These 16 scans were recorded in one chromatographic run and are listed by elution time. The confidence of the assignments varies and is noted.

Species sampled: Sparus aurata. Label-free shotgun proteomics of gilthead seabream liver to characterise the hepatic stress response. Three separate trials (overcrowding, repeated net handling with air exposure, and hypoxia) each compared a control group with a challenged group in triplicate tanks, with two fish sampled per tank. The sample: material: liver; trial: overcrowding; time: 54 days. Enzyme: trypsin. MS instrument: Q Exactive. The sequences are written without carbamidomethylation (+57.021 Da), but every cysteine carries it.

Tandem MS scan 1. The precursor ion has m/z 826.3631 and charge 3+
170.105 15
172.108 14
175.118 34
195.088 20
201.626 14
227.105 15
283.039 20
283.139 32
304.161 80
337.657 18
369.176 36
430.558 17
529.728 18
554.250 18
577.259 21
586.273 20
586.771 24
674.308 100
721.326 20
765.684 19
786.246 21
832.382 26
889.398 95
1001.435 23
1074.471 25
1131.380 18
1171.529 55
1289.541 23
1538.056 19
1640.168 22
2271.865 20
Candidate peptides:
1. QTGVADQGSSSGGSSPGQGGTPGTDER - 0.90
Source protein: La ribonucleoprotein 1, translational regulator (LARP1, A0A671Y6Q2)
Order not fixed by the main ion series: Q1-S15, G17-Q18, G20-T21, G23-D25
Fragment matches:
170.105 15 unknown
172.108 14 unknown
175.118 34 y1
195.088 20 unknown
201.626 14 unknown
227.105 15 unknown
283.039 20 unknown
283.139 32 int PGQ
304.161 80 y2
337.657 18 y6^2+
369.176 36 b4-NH3
430.558 17 unknown
529.728 18 unknown
554.250 18 b6-H2O
577.259 21 y5
586.273 20 y12^2+
586.771 24 y12^2+ isotope
674.308 100 y6
721.326 20 y16-H2O^2+
765.684 19 unknown
786.246 21 unknown
832.382 26 y8
889.398 95 y9
1001.435 23 unknown
1074.471 25 y11
1131.380 18 unknown
1171.529 55 y12
1289.541 23 b15-NH3
1538.056 19 unknown
1640.168 22 unknown
2271.865 20 unknown

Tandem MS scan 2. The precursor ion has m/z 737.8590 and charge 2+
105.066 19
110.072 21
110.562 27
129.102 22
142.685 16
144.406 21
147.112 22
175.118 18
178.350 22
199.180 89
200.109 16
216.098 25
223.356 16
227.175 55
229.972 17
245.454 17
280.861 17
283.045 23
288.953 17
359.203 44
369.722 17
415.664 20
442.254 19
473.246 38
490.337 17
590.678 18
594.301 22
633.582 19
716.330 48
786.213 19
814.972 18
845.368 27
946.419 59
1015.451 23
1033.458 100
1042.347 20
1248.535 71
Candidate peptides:
1. LLSQSTEQDNPSR - 0.99
Source protein: E3 ubiquitin-protein ligase MIB2 (MIB2, A0A671UWD9)
Order not fixed by the main ion series: S3-Q4, Q8-D9, P11-S12
Fragment matches:
105.066 19 unknown
110.072 21 unknown
110.562 27 unknown
129.102 22 unknown
142.685 16 unknown
144.406 21 unknown
147.112 22 unknown
175.118 18 y1
178.350 22 unknown
199.180 89 a2
200.109 16 unknown
216.098 25 int SQ
223.356 16 unknown
227.175 55 b2
229.972 17 unknown
245.454 17 unknown
280.861 17 unknown
283.045 23 unknown
288.953 17 unknown
359.203 44 y3
369.722 17 unknown
415.664 20 unknown
442.254 19 unknown
473.246 38 y4
490.337 17 unknown
590.678 18 unknown
594.301 22 unknown
633.582 19 unknown
716.330 48 y6
786.213 19 unknown
814.972 18 unknown
845.368 27 y7
946.419 59 y8
1015.451 23 y9-H2O
1033.458 100 y9
1042.347 20 unknown
1248.535 71 y11

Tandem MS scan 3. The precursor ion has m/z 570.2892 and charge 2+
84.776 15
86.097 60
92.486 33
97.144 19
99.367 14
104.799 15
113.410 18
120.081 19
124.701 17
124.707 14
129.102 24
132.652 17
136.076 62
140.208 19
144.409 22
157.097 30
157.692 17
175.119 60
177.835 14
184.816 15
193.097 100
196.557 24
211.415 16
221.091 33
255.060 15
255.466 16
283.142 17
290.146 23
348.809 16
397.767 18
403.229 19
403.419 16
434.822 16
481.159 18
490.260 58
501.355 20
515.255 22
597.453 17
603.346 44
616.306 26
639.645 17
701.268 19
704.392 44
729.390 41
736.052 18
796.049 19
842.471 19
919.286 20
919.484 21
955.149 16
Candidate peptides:
1. GYSQTLSLDR - 0.99
Source protein: Metalloendopeptidase (LOC115586108, A0A671XG91)
Order not fixed by the main ion series: G1-Y2, S3-Q4
Fragment matches:
84.776 15 unknown
86.097 60 Imm-L/I
92.486 33 unknown
97.144 19 unknown
99.367 14 unknown
104.799 15 unknown
113.410 18 unknown
120.081 19 unknown
124.701 17 unknown
124.707 14 unknown
129.102 24 unknown
132.652 17 unknown
136.076 62 Imm-Y
140.208 19 unknown
144.409 22 unknown
157.097 30 unknown
157.692 17 unknown
175.119 60 y1
177.835 14 unknown
184.816 15 unknown
193.097 100 a2
196.557 24 unknown
211.415 16 unknown
221.091 33 b2
255.060 15 unknown
255.466 16 unknown
283.142 17 unknown
290.146 23 y2
348.809 16 unknown
397.767 18 unknown
403.229 19 y3
403.419 16 unknown
434.822 16 unknown
481.159 18 unknown
490.260 58 y4
501.355 20 unknown
515.255 22 unknown
597.453 17 unknown
603.346 44 y5
616.306 26 unknown
639.645 17 unknown
701.268 19 unknown
704.392 44 y6
729.390 41 unknown
736.052 18 unknown
796.049 19 unknown
842.471 19 unknown
919.286 20 unknown
919.484 21 y8
955.149 16 unknown
Probably co-isolated: VGAALLTPENR, charge 2, m/z 570.82; its peaks: 157.10 b2 | 515.26 y4 | 616.31 y5 | 729.39 y6 | 842.47 y7

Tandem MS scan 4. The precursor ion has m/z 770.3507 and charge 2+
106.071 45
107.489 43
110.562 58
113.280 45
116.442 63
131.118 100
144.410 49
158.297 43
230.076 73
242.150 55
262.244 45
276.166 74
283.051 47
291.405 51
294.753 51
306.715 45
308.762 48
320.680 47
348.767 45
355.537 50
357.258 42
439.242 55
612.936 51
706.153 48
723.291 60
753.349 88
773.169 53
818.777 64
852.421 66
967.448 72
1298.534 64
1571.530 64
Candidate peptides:
1. LQSDEDVSQFDTR - 0.90
Source protein: Ribosomal protein S6 kinase beta-2 (RPS6KB2, A0A671V0C7)
Order not fixed by the main ion series: L1-Q2, S3-E5, S8-D11, T12-R13
Fragment matches:
106.071 45 unknown
107.489 43 unknown
110.562 58 unknown
113.280 45 unknown
116.442 63 unknown
131.118 100 unknown
144.410 49 unknown
158.297 43 unknown
230.076 73 unknown
242.150 55 b2
262.244 45 unknown
276.166 74 y2
283.051 47 unknown
291.405 51 unknown
294.753 51 unknown
306.715 45 unknown
308.762 48 unknown
320.680 47 unknown
348.767 45 unknown
355.537 50 unknown
357.258 42 unknown
439.242 55 unknown
612.936 51 unknown
706.153 48 unknown
723.291 60 unknown
753.349 88 y6
773.169 53 unknown
818.777 64 unknown
852.421 66 y7
967.448 72 y8
1298.534 64 y11
1571.530 64 unknown

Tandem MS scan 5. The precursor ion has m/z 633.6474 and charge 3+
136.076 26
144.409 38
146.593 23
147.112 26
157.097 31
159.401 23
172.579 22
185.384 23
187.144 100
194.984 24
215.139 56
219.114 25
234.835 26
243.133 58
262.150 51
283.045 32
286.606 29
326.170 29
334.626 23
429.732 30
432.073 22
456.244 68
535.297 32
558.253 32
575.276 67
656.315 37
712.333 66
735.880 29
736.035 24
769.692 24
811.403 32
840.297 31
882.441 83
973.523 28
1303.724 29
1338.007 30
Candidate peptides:
1. IETMLGDSAVAVHPTDSR - 0.90
Source protein: Valine--tRNA ligase (VARS1, A0A671YKS2)
Order not fixed by the main ion series: I1-E2, T3-L5, G6-V10, P14-D16, S17-R18
Fragment matches:
136.076 26 unknown
144.409 38 unknown
146.593 23 unknown
147.112 26 unknown
157.097 31 unknown
159.401 23 unknown
172.579 22 unknown
185.384 23 unknown
187.144 100 unknown
194.984 24 unknown
215.139 56 a2
219.114 25 unknown
234.835 26 unknown
243.133 58 b2
262.150 51 y2
283.045 32 unknown
286.606 29 unknown
326.170 29 b3-H2O
334.626 23 unknown
429.732 30 unknown
432.073 22 unknown
456.244 68 unknown
535.297 32 unknown
558.253 32 y5-NH3
575.276 67 y5
656.315 37 y13^2+
712.333 66 y6
735.880 29 unknown
736.035 24 unknown
769.692 24 unknown
811.403 32 y7
840.297 31 unknown
882.441 83 y8
973.523 28 unknown
1303.724 29 unknown
1338.007 30 unknown

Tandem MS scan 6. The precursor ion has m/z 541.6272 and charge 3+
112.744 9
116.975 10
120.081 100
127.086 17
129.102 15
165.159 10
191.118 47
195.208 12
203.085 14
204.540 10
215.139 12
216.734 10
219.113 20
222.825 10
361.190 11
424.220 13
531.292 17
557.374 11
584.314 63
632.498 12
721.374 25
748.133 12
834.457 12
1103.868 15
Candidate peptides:
1. AFETLVQLHPQSPR - 0.90
Order not fixed by the main ion series: A1-F2, E3-L5, V6-Q7, P10-R14
Fragment matches:
112.744 9 unknown
116.975 10 unknown
120.081 100 Imm-F
127.086 17 unknown
129.102 15 unknown
165.159 10 unknown
191.118 47 a2
195.208 12 unknown
203.085 14 unknown
204.540 10 unknown
215.139 12 int TL
216.734 10 unknown
219.113 20 b2
222.825 10 unknown
361.190 11 y6^2+
424.220 13 unknown
531.292 17 y9^2+
557.374 11 unknown
584.314 63 y5
632.498 12 unknown
721.374 25 y6
748.133 12 unknown
834.457 12 y7
1103.868 15 unknown

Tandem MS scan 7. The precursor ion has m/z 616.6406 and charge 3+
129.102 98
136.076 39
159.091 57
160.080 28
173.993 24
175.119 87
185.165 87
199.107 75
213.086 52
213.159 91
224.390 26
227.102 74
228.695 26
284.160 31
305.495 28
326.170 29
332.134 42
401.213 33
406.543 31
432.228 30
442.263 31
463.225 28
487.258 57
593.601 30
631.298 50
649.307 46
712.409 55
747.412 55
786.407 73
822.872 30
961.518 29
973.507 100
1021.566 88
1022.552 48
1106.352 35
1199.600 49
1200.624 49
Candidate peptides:
1. HPDLWPEPEAFKPER - 0.90
Source protein: Cytochrome P450 3A (LOC115579252, A0A671TWR0)
Order not fixed by the main ion series: H1-L4, P6-E7, P8-E9, A10-K12, P13-E14
Fragment matches:
129.102 98 unknown
136.076 39 unknown
159.091 57 Imm-W
160.080 28 unknown
173.993 24 unknown
175.119 87 y1
185.165 87 unknown
199.107 75 unknown
213.086 52 unknown
213.159 91 unknown
224.390 26 unknown
227.102 74 unknown
228.695 26 unknown
284.160 31 unknown
305.495 28 unknown
326.170 29 int PDL
332.134 42 b3-H2O
401.213 33 y3
406.543 31 unknown
432.228 30 unknown
442.263 31 unknown
463.225 28 b4
487.258 57 y8^2+
593.601 30 unknown
631.298 50 b5-H2O
649.307 46 b5
712.409 55 unknown
747.412 55 y6
786.407 73 unknown
822.872 30 unknown
961.518 29 unknown
973.507 100 y8
1021.566 88 unknown
1022.552 48 unknown
1106.352 35 unknown
1199.600 49 y10
1200.624 49 unknown

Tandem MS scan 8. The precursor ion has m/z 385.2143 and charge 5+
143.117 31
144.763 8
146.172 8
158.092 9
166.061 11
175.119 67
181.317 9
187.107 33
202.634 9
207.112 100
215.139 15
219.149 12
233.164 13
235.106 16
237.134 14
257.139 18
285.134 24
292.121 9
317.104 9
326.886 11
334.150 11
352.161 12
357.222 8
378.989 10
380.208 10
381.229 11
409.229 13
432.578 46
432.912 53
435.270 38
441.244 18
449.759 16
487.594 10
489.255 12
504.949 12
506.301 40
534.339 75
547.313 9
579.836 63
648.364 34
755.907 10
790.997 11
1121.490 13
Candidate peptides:
1. IEGLDVHFIHVRPPHR - 0.90
Source protein: Epoxide hydrolase 1 (LOC115596303, A0A671YVR0)
Order not fixed by the main ion series: I1-V6, V11-P13, P14-H15
Fragment matches:
143.117 31 unknown
144.763 8 unknown
146.172 8 unknown
158.092 9 y1-NH3
166.061 11 unknown
175.119 67 y1
181.317 9 unknown
187.107 33 unknown
202.634 9 unknown
207.112 100 unknown
215.139 15 a2
219.149 12 unknown
233.164 13 unknown
235.106 16 unknown
237.134 14 unknown
257.139 18 unknown
285.134 24 unknown
292.121 9 unknown
317.104 9 unknown
326.886 11 unknown
334.150 11 unknown
352.161 12 int DVH
357.222 8 unknown
378.989 10 unknown
380.208 10 unknown
381.229 11 y6^2+
409.229 13 y3
432.578 46 y10^3+
432.912 53 y10^3+ isotope
435.270 38 unknown
441.244 18 y7-NH3^2+
449.759 16 y7^2+
487.594 10 unknown
489.255 12 y4-NH3
504.949 12 unknown
506.301 40 y8^2+
534.339 75 unknown
547.313 9 unknown
579.836 63 y9^2+
648.364 34 y10^2+
755.907 10 unknown
790.997 11 unknown
1121.490 13 unknown

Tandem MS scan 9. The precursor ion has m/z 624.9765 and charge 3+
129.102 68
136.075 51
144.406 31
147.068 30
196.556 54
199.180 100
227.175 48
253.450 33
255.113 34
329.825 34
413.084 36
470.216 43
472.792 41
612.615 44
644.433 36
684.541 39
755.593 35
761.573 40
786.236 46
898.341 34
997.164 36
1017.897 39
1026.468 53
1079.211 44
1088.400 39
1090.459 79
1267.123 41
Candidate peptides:
1. ILLENVTPGM[Oxidation]EHNFDK - 0.60
Fragment matches:
129.102 68 y1-H2O
136.075 51 unknown
144.406 31 unknown
147.068 30 unknown
196.556 54 unknown
199.180 100 a2
227.175 48 b2
253.450 33 unknown
255.113 34 unknown
329.825 34 unknown
413.084 36 unknown
470.216 43 unknown
472.792 41 unknown
612.615 44 unknown
644.433 36 unknown
684.541 39 unknown
755.593 35 unknown
761.573 40 unknown
786.236 46 unknown
898.341 34 unknown
997.164 36 unknown
1017.897 39 unknown
1026.468 53 y9-CH4SO
1079.211 44 unknown
1088.400 39 unknown
1090.459 79 y9
1267.123 41 unknown

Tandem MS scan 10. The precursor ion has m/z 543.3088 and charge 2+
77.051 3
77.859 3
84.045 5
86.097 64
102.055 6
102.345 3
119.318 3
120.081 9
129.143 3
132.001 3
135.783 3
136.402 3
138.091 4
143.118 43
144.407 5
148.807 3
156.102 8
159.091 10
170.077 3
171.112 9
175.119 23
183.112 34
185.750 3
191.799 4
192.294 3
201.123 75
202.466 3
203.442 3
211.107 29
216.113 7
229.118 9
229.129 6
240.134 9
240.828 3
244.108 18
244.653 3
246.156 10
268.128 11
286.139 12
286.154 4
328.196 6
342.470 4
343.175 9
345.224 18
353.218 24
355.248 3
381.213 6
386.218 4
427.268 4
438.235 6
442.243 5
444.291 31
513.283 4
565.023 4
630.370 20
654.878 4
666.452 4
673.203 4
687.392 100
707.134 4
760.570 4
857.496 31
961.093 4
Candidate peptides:
1. EVGIGWVVAR - 0.99
Source protein: Uncharacterized oxidoreductase YjmC-like (LOC115587339, A0A671UD72)
Order not fixed by the main ion series: E1-V2
Fragment matches:
77.051 3 unknown
77.859 3 unknown
84.045 5 Imm-E-H2O
86.097 64 Imm-L/I
102.055 6 a1
102.345 3 unknown
119.318 3 unknown
120.081 9 unknown
129.143 3 unknown
132.001 3 unknown
135.783 3 unknown
136.402 3 unknown
138.091 4 unknown
143.118 43 int GI-CO
144.407 5 unknown
148.807 3 unknown
156.102 8 unknown
159.091 10 Imm-W
170.077 3 unknown
171.112 9 int GI
175.119 23 y1
183.112 34 unknown
185.750 3 unknown
191.799 4 unknown
192.294 3 unknown
201.123 75 a2
202.466 3 unknown
203.442 3 unknown
211.107 29 b2-H2O
216.113 7 int GW-CO
229.118 9 b2
229.129 6 y2-NH3
240.134 9 unknown
240.828 3 unknown
244.108 18 int GW
244.653 3 unknown
246.156 10 y2
268.128 11 b3-H2O
286.139 12 b3
286.154 4 int WV
328.196 6 y3-NH3
342.470 4 unknown
343.175 9 int GWV
345.224 18 y3
353.218 24 unknown
355.248 3 unknown
381.213 6 b4-H2O
386.218 4 unknown
427.268 4 y4-NH3
438.235 6 b5-H2O
442.243 5 int GWVV
444.291 31 y4
513.283 4 unknown
565.023 4 unknown
630.370 20 y5
654.878 4 unknown
666.452 4 unknown
673.203 4 unknown
687.392 100 y6
707.134 4 unknown
760.570 4 unknown
857.496 31 y8
961.093 4 unknown

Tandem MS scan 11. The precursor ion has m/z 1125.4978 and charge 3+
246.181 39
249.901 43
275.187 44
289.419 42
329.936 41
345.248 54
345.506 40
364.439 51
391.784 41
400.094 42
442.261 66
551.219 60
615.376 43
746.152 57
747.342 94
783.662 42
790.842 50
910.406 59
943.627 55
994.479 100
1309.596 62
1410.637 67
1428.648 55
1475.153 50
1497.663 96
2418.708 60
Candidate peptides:
1. DHPSNPVYTTSLDSESFSTDAEDQQDYVVK - 0.90
Source protein: RAD50-interacting protein 1 (RINT1, A0A671WGS5)
Order not fixed by the main ion series: D1-N5, P6-V7, T9-F17, D20-E22, D23-Y27, V29-K30
Fragment matches:
246.181 39 y2
249.901 43 unknown
275.187 44 unknown
289.419 42 unknown
329.936 41 unknown
345.248 54 y3
345.506 40 unknown
364.439 51 unknown
391.784 41 unknown
400.094 42 unknown
442.261 66 unknown
551.219 60 b5
615.376 43 unknown
746.152 57 unknown
747.342 94 b7
783.662 42 unknown
790.842 50 unknown
910.406 59 b8
943.627 55 unknown
994.479 100 y8
1309.596 62 y11
1410.637 67 y12
1428.648 55 unknown
1475.153 50 unknown
1497.663 96 y13
2418.708 60 unknown

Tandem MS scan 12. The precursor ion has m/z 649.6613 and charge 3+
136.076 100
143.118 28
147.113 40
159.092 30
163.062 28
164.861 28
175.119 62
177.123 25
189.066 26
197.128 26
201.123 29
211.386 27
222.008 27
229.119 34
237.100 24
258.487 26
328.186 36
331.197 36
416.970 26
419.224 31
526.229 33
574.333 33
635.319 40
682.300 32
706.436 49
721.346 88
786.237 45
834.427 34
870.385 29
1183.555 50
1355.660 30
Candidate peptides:
1. LDVLQQTADEISSQTGNK - 0.90
Source protein: 2,4-dienoyl-CoA reductase [(3E)-enoyl-CoA-producing], mitochondrial (DECR1, A0A671UXB6)
Order not fixed by the main ion series: L1-D2, L4-E10, S12-Q14, T15-N17
Fragment matches:
136.076 100 unknown
143.118 28 unknown
147.113 40 y1
159.092 30 unknown
163.062 28 unknown
164.861 28 unknown
175.119 62 unknown
177.123 25 unknown
189.066 26 unknown
197.128 26 unknown
201.123 29 a2
211.386 27 unknown
222.008 27 unknown
229.119 34 b2
237.100 24 unknown
258.487 26 unknown
328.186 36 b3
331.197 36 unknown
416.970 26 unknown
419.224 31 y4
526.229 33 unknown
574.333 33 unknown
635.319 40 unknown
682.300 32 unknown
706.436 49 unknown
721.346 88 y7
786.237 45 unknown
834.427 34 y8
870.385 29 unknown
1183.555 50 unknown
1355.660 30 unknown

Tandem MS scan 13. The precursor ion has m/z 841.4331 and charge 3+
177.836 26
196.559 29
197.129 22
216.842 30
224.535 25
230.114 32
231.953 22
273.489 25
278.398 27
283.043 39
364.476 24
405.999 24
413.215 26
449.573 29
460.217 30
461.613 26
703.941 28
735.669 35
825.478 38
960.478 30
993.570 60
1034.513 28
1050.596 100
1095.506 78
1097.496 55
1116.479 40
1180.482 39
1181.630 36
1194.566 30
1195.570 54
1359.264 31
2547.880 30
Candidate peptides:
1. HNLVQTEDSAVFMGPASIIVHEK - 0.90
Source protein: Elastase 2 like (LOC115584357, A0A671X6W7)
Order not fixed by the main ion series: H1-A10, P15-A16, S17-V20, H21-K23
Fragment matches:
177.836 26 unknown
196.559 29 unknown
197.129 22 unknown
216.842 30 unknown
224.535 25 unknown
230.114 32 unknown
231.953 22 unknown
273.489 25 unknown
278.398 27 unknown
283.043 39 unknown
364.476 24 unknown
405.999 24 unknown
413.215 26 y3
449.573 29 unknown
460.217 30 b8-H2O^2+
461.613 26 unknown
703.941 28 unknown
735.669 35 unknown
825.478 38 y7
960.478 30 unknown
993.570 60 y9
1034.513 28 unknown
1050.596 100 y10
1095.506 78 b10
1097.496 55 unknown
1116.479 40 unknown
1180.482 39 unknown
1181.630 36 y11
1194.566 30 b11
1195.570 54 unknown
1359.264 31 unknown
2547.880 30 unknown

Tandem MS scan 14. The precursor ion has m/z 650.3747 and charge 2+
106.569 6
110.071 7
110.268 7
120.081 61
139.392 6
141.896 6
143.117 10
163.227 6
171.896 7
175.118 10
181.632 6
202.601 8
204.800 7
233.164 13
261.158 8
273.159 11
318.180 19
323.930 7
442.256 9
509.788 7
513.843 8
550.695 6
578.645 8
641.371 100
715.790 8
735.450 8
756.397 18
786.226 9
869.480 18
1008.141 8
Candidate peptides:
1. GLFLIDPNGVVR - 0.90
Source protein: Thioredoxin-dependent peroxide reductase, mitochondrial (PRDX3, A0A671XM95)
Order not fixed by the main ion series: G1-F3, P7-V11
Fragment matches:
106.569 6 unknown
110.071 7 unknown
110.268 7 unknown
120.081 61 Imm-F
139.392 6 unknown
141.896 6 unknown
143.117 10 a2
163.227 6 unknown
171.896 7 unknown
175.118 10 y1
181.632 6 unknown
202.601 8 unknown
204.800 7 unknown
233.164 13 int LF-CO
261.158 8 int LF
273.159 11 unknown
318.180 19 b3
323.930 7 unknown
442.256 9 unknown
509.788 7 unknown
513.843 8 unknown
550.695 6 unknown
578.645 8 unknown
641.371 100 y6
715.790 8 unknown
735.450 8 unknown
756.397 18 y7
786.226 9 unknown
869.480 18 y8
1008.141 8 unknown

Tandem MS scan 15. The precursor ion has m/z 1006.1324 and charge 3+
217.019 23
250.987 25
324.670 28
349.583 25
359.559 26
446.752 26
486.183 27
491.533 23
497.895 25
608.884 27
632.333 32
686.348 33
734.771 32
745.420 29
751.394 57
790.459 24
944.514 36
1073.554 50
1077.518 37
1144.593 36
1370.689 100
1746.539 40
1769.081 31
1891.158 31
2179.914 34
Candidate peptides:
1. SDSTTSPTSPGEDSPLSPEAEQALQSLER - 0.60
Fragment matches:
217.019 23 unknown
250.987 25 unknown
324.670 28 unknown
349.583 25 unknown
359.559 26 unknown
446.752 26 unknown
486.183 27 int PGEDS
491.533 23 unknown
497.895 25 unknown
608.884 27 unknown
632.333 32 y5
686.348 33 unknown
734.771 32 unknown
745.420 29 y6
751.394 57 unknown
790.459 24 unknown
944.514 36 y8
1073.554 50 y9
1077.518 37 unknown
1144.593 36 y10
1370.689 100 y12
1746.539 40 unknown
1769.081 31 unknown
1891.158 31 unknown
2179.914 34 unknown

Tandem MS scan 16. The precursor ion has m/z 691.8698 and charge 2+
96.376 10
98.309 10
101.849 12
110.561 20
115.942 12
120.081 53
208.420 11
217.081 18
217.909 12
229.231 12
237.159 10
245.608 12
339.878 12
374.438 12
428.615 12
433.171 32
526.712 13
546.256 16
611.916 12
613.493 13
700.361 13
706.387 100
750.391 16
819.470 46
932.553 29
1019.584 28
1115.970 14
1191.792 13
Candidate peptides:
1. DTFSILPAISYR - 0.90
Source protein: C-factor-like (LOC115575889, A0A671YWJ9)
Order not fixed by the main ion series: D1-T2, P7-R12
Fragment matches:
96.376 10 unknown
98.309 10 unknown
101.849 12 unknown
110.561 20 unknown
115.942 12 unknown
120.081 53 Imm-F
208.420 11 unknown
217.081 18 b2
217.909 12 unknown
229.231 12 unknown
237.159 10 unknown
245.608 12 unknown
339.878 12 unknown
374.438 12 unknown
428.615 12 unknown
433.171 32 b4-H2O
526.712 13 unknown
546.256 16 b5-H2O
611.916 12 unknown
613.493 13 unknown
700.361 13 unknown
706.387 100 y6
750.391 16 unknown
819.470 46 y7
932.553 29 y8
1019.584 28 y9
1115.970 14 unknown
1191.792 13 unknown